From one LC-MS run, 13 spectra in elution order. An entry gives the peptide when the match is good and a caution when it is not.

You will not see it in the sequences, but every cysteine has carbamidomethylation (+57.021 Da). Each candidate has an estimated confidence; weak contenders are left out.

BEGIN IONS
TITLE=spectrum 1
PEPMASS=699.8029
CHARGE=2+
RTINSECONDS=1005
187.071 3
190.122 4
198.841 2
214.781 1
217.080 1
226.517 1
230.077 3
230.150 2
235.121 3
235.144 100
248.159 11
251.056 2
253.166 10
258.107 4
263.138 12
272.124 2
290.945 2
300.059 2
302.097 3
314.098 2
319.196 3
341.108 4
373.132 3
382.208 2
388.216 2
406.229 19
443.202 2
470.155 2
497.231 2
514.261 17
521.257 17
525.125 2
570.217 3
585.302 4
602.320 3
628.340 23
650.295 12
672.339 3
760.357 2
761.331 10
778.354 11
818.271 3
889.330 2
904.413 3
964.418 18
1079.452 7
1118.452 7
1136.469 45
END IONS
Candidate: YVGDGEQEDSATK
Match confidence: 0.99
Runners-up: -
Mods: none | Elemental formula: C57H87N15O26 | Mass error: -2.4 ppm | Intensity explained: 74% | Protein's organism: Leishmania mexicana | Neutral mass: 1397.591 Da | Order not fixed by the main ion series: Y1-V2, G5-E6, T12-K13
Interpreted peaks:
internal-GE 187.071
internal-GDG 230.077
y2-H2O 230.150
a2 235.144
y2 248.159
internal-EQ 258.107
b2 263.138
internal-VGD 272.124
internal-DGE 302.097
y3 319.196
internal-QED 373.132
y4-H2O 388.216
y4 406.229
y5 521.257
y6 650.295
y7-NH3 761.331
y7 778.354
y9 964.418
y10 1079.452
y11-H2O 1118.452
y11 1136.469

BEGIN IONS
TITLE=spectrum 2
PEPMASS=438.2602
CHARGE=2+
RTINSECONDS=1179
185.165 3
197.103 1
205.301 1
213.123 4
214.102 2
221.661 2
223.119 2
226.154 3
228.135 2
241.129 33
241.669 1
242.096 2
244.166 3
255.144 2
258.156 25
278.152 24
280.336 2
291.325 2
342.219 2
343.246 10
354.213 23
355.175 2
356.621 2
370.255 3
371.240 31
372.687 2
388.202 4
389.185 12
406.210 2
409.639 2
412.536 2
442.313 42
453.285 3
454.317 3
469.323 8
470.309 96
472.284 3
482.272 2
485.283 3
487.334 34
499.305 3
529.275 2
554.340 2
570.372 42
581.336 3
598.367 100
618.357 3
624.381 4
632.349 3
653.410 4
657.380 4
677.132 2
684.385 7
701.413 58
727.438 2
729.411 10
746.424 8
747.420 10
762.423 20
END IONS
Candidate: TRLVQMK
Match confidence: 0.99
Runners-up: -
Mods: none | Elemental formula: C37H70N12O10S | Mass error: -0.0 ppm | Intensity explained: 76% | Protein's organism: Leishmania mexicana | Neutral mass: 874.506 Da | Order not fixed by the main ion series: T1-R2
Interpreted peaks:
internal-VQ 228.135
b2-NH3 241.129
b2 258.156
y2 278.152
a3 343.246
b3-NH3 354.213
b3 371.240
y3-H2O 388.202
y3-NH3 389.185
y3 406.210
a4 442.313
b4-NH3 453.285
b4 470.309
a5 570.372
b5-NH3 581.336
b5 598.367
y5 618.357
a6 701.413
b6 729.411

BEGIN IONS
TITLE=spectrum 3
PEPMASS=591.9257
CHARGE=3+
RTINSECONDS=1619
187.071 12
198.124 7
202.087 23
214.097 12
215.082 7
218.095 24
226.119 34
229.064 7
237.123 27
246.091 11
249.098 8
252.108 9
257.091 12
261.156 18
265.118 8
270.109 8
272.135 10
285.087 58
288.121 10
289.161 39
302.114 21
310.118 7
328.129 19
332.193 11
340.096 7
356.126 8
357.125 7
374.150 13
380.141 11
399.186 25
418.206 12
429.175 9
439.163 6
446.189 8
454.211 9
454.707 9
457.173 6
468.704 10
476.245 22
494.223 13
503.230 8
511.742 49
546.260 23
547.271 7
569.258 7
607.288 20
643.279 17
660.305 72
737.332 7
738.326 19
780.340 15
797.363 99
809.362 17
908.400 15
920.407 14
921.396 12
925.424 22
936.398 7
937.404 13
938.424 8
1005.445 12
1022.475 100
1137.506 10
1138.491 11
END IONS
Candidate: WDATYDPQHNQENR
Match confidence: 0.99
Runners-up: -
Mods: none | Elemental formula: C75H104N24O27 | Mass error: +2.8 ppm | Intensity explained: 59% | Protein's organism: Leishmania mexicana | Neutral mass: 1772.755 Da | Order not fixed by the main ion series: W1-D2, A3-Y5, N13-R14
Interpreted peaks:
internal-DA 187.071
internal-PQ-CO 198.124
internal-PQ 226.119
internal-TY-CO 237.123
internal-HN 252.108
internal-TY 265.118
internal-DAT-H2O 270.109
y2-NH3 272.135
internal-DAT 288.121
y2 289.161
b2 302.114
y6++ 399.186
y3 418.206
y7-H2O++ 454.211
y8-NH3++ 503.230
y8++ 511.742
y4 546.260
y9++ 569.258
y5-NH3 643.279
y5 660.305
y6-NH3 780.340
y6 797.363
y7-NH3 908.400
y7 925.424
y8-NH3 1005.445
y8 1022.475
y9 1137.506
Probable second peptide in the scan: NMQAMMGSANK/2 at m/z 591.76, with b2 246.091, y2 261.156, y3 332.193, b3 374.150, y5 476.245, y6 607.288, y7 738.326, y8 809.362

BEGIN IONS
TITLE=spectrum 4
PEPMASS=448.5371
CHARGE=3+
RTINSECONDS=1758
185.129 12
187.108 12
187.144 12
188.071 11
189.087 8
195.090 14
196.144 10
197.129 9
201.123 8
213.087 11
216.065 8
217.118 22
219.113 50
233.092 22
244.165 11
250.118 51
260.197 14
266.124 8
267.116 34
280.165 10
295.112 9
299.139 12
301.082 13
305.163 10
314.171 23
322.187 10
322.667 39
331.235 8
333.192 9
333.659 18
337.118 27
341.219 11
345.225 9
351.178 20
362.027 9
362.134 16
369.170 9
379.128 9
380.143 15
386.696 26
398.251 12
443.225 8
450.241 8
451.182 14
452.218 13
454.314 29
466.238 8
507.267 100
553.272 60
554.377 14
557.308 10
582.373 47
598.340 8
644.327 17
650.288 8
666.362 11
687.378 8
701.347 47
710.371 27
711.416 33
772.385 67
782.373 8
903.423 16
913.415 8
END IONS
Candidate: NYYMAGHGQFR
Match confidence: 0.99
Runners-up: -
Mods: none | Elemental formula: C60H82N18O16S | Mass error: +1.3 ppm | Intensity explained: 35% | Protein's organism: Leishmania mexicana | Neutral mass: 1342.589 Da | Order not fixed by the main ion series: N1-Y3, G8-Q9, F10-R11
Interpreted peaks:
a2 250.118
internal-AGH 266.124
y2-NH3 305.163
y2 322.187
y5++ 322.667
y6++ 351.178
y7++ 386.696
y8++ 452.218
y4 507.267
y5 644.327
y6 701.347
y7 772.385
y8 903.423

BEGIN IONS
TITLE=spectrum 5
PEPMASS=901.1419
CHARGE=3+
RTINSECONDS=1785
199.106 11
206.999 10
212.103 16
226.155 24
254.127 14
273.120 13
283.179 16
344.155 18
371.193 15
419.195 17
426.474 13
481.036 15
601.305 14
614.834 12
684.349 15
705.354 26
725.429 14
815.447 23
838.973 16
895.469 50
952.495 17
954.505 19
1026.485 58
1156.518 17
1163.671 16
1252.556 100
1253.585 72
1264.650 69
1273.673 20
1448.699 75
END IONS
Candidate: RNATSATIRGPKPVPEGYTSGSIADR
Match confidence: 0.60
Runners-up: -
Neutral mass: 2700.404 Da
Interpreted peaks:
internal-PK 226.155
b2-NH3 254.127
y2-NH3 273.120
internal-GPK 283.179
y3-NH3 344.155
b6 601.305
b7-H2O 684.349
y7 705.354
b8 815.447
p-NH3+++ 895.469
b9-NH3 954.505
y10 1026.485
y25-NH3++ 1264.650
y14 1448.699

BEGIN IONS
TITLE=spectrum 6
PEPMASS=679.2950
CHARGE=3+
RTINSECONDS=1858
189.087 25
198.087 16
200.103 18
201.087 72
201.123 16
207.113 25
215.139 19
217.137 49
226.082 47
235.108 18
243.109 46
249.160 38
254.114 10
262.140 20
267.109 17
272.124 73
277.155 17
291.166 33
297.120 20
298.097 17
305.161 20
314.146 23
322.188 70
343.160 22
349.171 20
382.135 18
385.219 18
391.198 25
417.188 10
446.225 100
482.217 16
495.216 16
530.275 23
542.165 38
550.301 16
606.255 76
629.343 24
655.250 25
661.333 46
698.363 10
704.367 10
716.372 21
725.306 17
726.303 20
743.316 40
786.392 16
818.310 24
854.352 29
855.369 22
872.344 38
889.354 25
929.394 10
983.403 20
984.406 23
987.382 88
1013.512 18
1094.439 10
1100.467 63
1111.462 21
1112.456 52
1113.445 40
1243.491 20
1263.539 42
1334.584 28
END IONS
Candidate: STNQAAEAYIDEHCPSDK
Match confidence: 0.99
Runners-up: -
Mods: only the fixed ones | Elemental formula: C83H126N24O34S | Mass error: +2.1 ppm | Intensity explained: 41% | Protein's organism: Leishmania mexicana | Neutral mass: 2034.863 Da | Order not fixed by the main ion series: S1-T2, N3-E7, D17-K18
Interpreted peaks:
b2 189.087
internal-AAE-H2O 254.114
y2 262.140
internal-AAE 272.124
internal-NQA 314.146
internal-AAEA 343.160
y3 349.171
internal-DEH 382.135
y4 446.225
internal-IDEH 495.216
internal-DEHC 542.165
y5 606.255
y6-H2O 725.306
y6 743.316
y7-H2O 854.352
y7 872.344
y8 987.382
y9 1100.467
y10 1263.539
y11 1334.584

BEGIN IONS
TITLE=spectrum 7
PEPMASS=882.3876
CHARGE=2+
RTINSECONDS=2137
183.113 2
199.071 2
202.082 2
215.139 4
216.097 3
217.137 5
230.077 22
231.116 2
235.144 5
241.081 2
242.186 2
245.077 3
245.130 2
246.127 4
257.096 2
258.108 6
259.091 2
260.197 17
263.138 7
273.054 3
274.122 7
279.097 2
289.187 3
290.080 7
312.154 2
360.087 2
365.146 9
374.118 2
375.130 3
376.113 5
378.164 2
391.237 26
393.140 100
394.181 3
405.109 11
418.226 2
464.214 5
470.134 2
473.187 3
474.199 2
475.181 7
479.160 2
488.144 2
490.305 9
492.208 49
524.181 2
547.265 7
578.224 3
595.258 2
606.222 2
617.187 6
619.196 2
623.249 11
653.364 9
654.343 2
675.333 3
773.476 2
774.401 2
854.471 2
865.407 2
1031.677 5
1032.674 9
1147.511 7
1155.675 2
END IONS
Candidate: LCEDVDEEVQEEAAK
Match confidence: 0.90
Runners-up: -
Mods: only the fixed ones | Elemental formula: C71H114N18O32S | Mass error: +2.2 ppm | Intensity explained: 8% | Protein's organism: Leishmania mexicana | Neutral mass: 1762.761 Da | Order not fixed by the main ion series: L1-C2, E3-V5, D6-E8, A13-K15
Interpreted peaks:
a2 246.127
b2 274.122
y3 289.187
y4 418.226
y5 547.265
y6 675.333
y7 774.401
y10 1147.511

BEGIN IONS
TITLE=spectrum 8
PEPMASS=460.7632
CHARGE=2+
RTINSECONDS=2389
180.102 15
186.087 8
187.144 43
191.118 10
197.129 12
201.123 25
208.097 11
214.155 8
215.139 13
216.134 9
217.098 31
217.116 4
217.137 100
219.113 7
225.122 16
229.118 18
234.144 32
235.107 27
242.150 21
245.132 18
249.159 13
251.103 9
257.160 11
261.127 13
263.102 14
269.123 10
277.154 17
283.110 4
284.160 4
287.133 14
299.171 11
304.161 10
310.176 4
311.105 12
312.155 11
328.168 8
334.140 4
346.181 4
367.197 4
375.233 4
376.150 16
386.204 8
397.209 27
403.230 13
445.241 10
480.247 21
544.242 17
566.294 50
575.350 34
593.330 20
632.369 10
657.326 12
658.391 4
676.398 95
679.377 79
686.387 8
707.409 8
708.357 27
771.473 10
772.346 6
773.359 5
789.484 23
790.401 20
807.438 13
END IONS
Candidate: LQLYVER
Match confidence: 0.98
Runners-up: -
Mods: none | Elemental formula: C42H69N11O12 | Mass error: -0.9 ppm | Intensity explained: 20% | Protein's organism: Leishmania mexicana | Neutral mass: 919.512 Da | Order not fixed by the main ion series: E6-R7
Interpreted peaks:
a2 214.155
b2-NH3 225.122
b2 242.150
y2-NH3 287.133
y2 304.161
y3-NH3 386.204
y3 403.230
y4 566.294
y5 679.377
y6 807.438

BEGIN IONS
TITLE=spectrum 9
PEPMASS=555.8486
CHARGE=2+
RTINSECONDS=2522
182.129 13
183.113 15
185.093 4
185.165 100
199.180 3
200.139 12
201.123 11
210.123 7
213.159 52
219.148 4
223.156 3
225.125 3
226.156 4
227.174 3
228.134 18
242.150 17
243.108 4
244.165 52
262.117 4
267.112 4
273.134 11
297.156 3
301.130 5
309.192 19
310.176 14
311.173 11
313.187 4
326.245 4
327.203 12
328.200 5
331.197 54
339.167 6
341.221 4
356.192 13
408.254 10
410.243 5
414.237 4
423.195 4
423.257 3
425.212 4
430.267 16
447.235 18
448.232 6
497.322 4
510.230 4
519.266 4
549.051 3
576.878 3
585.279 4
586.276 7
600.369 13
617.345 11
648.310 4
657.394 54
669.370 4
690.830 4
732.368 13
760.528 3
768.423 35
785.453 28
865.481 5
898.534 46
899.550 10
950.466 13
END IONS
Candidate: VILQGGIVSPK
Match confidence: 0.99
Runners-up: -
Mods: none | Elemental formula: C51H91N13O14 | Mass error: +1.6 ppm | Intensity explained: 64% | Protein's organism: Leishmania mexicana | Neutral mass: 1109.683 Da | Order not fixed by the main ion series: V1-I2, G6-I7, P10-K11
Interpreted peaks:
internal-SP 185.093
a2 185.165
internal-IL-CO 199.180
b2 213.159
y2-H2O 226.156
internal-IL 227.174
internal-GGI 228.134
internal-LQ 242.150
internal-QGG 243.108
y2 244.165
y3-H2O 313.187
b3 326.245
internal-GGIV 327.203
y3 331.197
internal-LQGG 356.192
y4 430.267
y6 600.369
y7 657.394
y8-NH3 768.423
y8 785.453
y9 898.534
Probable second peptide in the scan: VRAGLMEEEEASWR/3 at m/z 554.94, with y3 448.232, b5 497.322, y4 519.266, y5 648.310

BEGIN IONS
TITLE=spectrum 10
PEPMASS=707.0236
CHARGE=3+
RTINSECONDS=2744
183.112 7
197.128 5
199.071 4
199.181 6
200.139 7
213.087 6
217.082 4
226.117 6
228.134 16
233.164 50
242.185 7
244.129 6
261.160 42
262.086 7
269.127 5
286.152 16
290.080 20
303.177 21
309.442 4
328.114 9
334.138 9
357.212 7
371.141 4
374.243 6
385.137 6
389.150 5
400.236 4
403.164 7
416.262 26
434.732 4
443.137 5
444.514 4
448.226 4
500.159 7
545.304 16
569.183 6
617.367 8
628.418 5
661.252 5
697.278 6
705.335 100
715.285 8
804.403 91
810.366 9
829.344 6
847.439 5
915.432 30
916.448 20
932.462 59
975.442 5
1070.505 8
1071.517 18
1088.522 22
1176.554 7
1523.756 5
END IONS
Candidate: IFIKDPDDGSVQVCELQR
Match confidence: 0.99
Runners-up: -
Mods: only the fixed ones | Elemental formula: C91H147N25O31S | Mass error: +3.5 ppm | Intensity explained: 76% | Protein's organism: Leishmania mexicana | Neutral mass: 2118.049 Da | Order not fixed by the main ion series: I1-F2, K4-D5, P6-S10, Q17-R18
Interpreted peaks:
internal-VQ-CO 200.139
internal-DP 213.087
internal-VQ 228.134
a2 233.164
internal-IK 242.185
internal-KD 244.129
b2 261.160
internal-CE-CO 262.086
y2-NH3 286.152
internal-CE 290.080
y2 303.177
internal-DPD 328.114
internal-IKD 357.212
internal-VCE-H2O 371.141
b3 374.243
internal-PDDG 385.137
internal-VCE 389.150
internal-CEL 403.164
y3 416.262
internal-DPDD 443.137
y4 545.304
b5 617.367
y5 705.335
y6 804.403
y7-NH3 915.432
y7 932.462
b10 1088.522

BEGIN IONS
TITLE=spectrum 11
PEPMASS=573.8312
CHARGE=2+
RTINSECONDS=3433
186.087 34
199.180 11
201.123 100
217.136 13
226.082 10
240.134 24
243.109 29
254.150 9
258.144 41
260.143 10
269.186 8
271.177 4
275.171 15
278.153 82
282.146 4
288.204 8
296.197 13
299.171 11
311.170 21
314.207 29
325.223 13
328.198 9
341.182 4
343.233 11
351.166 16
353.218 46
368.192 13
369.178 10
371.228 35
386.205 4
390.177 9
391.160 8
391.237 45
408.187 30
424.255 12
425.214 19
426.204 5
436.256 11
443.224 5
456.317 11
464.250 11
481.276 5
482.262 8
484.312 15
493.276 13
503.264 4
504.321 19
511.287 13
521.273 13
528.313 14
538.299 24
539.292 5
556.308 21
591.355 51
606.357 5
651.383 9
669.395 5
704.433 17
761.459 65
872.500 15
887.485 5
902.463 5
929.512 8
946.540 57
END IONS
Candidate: SLGQGISLIMK
Match confidence: 0.99
Runners-up: -
Mods: none | Elemental formula: C50H91N13O15S | Mass error: +0.0 ppm | Intensity explained: 66% | Protein's organism: Leishmania mexicana | Neutral mass: 1145.648 Da | Order not fixed by the main ion series: S1-L2, M10-K11
Interpreted peaks:
internal-GQ 186.087
b2 201.123
b3-H2O 240.134
internal-GQG 243.109
b3 258.144
y2-H2O 260.143
y2 278.153
internal-ISL-H2O 296.197
internal-LGQ 299.171
internal-ISL 314.207
b4-H2O 368.192
b4-NH3 369.178
internal-GISL 371.228
b4 386.205
y3 391.237
b5-H2O 425.214
y8-H2O++ 436.256
b5 443.224
y4 504.321
a6 528.313
b6-H2O 538.299
b6 556.308
y5 591.355
y6 704.433
y7 761.459
y9-NH3 929.512
y9 946.540

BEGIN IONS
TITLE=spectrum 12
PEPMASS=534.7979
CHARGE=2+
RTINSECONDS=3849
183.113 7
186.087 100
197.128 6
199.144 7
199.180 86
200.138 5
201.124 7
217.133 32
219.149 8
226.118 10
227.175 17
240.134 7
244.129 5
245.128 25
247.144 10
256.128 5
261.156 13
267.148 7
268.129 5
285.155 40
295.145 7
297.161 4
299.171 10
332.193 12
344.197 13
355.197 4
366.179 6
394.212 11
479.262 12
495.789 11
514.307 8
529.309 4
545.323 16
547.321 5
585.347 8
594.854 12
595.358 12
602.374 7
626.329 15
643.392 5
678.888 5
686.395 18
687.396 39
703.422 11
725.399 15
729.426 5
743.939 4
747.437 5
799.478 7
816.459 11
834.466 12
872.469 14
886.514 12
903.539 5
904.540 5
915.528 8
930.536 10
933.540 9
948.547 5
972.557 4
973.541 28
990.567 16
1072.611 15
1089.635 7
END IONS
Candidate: VPFVFFANK
Match confidence: 0.90
Runners-up: -
Mods: none | Elemental formula: C55H77N11O11 | Mass error: +0.8 ppm | Intensity explained: 13% | Protein's organism: Leishmania mexicana | Neutral mass: 1067.581 Da | Order not fixed by the main ion series: V1-P2, N8-K9
Interpreted peaks:
b2 197.128
y4++ 240.134
y2-NH3 244.129
y2 261.156
y3 332.193
b3 344.197
y4 479.262
y5 626.329
y6 725.399
y7 872.469

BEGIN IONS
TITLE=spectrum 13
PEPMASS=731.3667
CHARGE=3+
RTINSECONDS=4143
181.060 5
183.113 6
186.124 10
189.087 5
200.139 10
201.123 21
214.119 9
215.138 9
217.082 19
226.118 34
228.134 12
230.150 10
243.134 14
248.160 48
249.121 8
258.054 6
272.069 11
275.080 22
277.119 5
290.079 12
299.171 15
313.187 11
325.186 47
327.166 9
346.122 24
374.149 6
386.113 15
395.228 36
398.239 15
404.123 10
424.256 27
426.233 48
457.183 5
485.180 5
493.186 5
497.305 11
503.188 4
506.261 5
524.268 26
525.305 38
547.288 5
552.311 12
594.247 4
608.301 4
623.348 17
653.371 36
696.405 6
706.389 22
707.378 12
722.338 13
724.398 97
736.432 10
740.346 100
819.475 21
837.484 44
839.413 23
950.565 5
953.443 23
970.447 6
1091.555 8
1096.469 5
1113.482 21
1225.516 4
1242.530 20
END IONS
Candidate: TPQVVQALIECNVSEEFTK
Match confidence: 0.99
Runners-up: -
Mods: only the fixed ones | Elemental formula: C95H154N24O33S | Mass error: -2.2 ppm | Intensity explained: 87% | Protein's organism: Leishmania mexicana | Neutral mass: 2191.078 Da | Order not fixed by the main ion series: T1-Q3, Q6-A7, C11-N12, S14-E15, T18-K19
Interpreted peaks:
internal-NV-CO 186.124
internal-SE-CO 189.087
internal-QV-CO 200.139
internal-NV 214.119
internal-IE-CO 215.138
internal-SE 217.082
internal-PQ 226.118
internal-QV 228.134
y2-H2O 230.150
internal-IE 243.134
y2 248.160
internal-FT 249.121
internal-EC-H2O 272.069
internal-CN 275.080
internal-EF 277.119
internal-EC 290.079
a3 299.171
internal-QAL 313.187
internal-PQV 325.186
b3 327.166
internal-SEE 346.122
internal-CNV 374.149
internal-ECN-H2O 386.113
y3 395.228
a4 398.239
internal-ECN 404.123
internal-PQVV 424.256
b4 426.233
a5 497.305
internal-ECNV 503.188
y4-H2O 506.261
y4 524.268
b5 525.305
internal-PQVVQ 552.311
internal-PQVVQA 623.348
a7 696.405
b7-H2O 706.389
b7-NH3 707.378
y6-H2O 722.338
b7 724.398
y6 740.346
b8-H2O 819.475
b8 837.484
y7 839.413
b9 950.565
y9-NH3 1096.469
y9 1113.482
y10 1242.530

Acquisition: Source species: Leishmania mexicana MHOM/GT/2001/U1103. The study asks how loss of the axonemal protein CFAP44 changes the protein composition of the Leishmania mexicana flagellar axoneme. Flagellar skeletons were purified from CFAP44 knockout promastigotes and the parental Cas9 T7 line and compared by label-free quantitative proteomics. Promastigotes extracted with 1% octylglucoside, then 1M NaCl; flagellar skeletons purified by sucrose gradient centrifugation; FASP tryptic digestion; LC-MS/MS on Q Exactive; label-free quantitation (SINQ). The sample: strain: MHOM/GT/2001/U1103 Cas9 T7; material: flagellar skeletons (axonemes) of promastigotes; genotype: parental (Cas9 T7); extract: detergent- and salt-insoluble flagellar skeleton fraction. Proteolysis: trypsin. These are HCD spectra acquired on Q Exactive.